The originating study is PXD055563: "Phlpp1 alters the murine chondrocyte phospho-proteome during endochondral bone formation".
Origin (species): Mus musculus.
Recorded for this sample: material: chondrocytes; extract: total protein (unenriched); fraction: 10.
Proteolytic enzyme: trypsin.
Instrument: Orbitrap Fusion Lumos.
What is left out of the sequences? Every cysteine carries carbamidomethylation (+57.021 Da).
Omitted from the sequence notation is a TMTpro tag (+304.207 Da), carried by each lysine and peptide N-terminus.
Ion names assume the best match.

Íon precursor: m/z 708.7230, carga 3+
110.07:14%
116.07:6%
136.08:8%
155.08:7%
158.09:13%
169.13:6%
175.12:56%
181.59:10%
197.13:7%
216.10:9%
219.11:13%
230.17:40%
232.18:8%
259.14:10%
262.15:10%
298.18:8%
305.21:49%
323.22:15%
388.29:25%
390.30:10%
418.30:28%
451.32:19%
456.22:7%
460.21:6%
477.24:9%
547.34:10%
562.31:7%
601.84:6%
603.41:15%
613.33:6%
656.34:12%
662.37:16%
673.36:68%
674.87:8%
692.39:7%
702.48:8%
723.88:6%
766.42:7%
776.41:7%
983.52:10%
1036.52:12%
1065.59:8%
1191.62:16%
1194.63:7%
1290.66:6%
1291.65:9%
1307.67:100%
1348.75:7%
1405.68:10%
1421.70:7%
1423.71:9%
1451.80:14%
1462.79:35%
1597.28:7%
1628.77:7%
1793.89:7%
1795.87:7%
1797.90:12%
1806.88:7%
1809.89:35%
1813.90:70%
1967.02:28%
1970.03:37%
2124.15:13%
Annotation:
  175.12 y1 +R
  262.15 y2 +S
  477.24 y4 +TN
  673.36 y6 +PV
  1348.75 y9 +ENK
  674.87 y9²⁺
  1462.79 y10 +N
  418.30 b1 +L
  547.34 b2 +E
  662.37 b3 +N[+0.9840]
  776.41 b4 +N
  1451.80 b7 +ENK
  158.09 y1-NH3
  460.21 y4-NH3
  656.34 y6-NH3
  601.84 y8-NH3²⁺
  390.30 a1
  2124.15 parent
  298.18 internal PVT
  305.21 intact tag
Possible identities: {"LEN[+0.9840]NENKPVTNSR": "near certain, 99%"}
Modifications: deamidation on N3
Chemical formula: C77[13C]14H152N22[15N]4O31
Calculated mass: 2123.1468 Da
Matched intensity: 36%
Backbone bonds with an ion: 8 of 12
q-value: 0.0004
From protein: YTH domain-containing family protein 2 (Ythdf2, Q91YT7)
Residues: 515-527
Order not fixed by the main ion series: E5-K7, P8-V9, T10-N11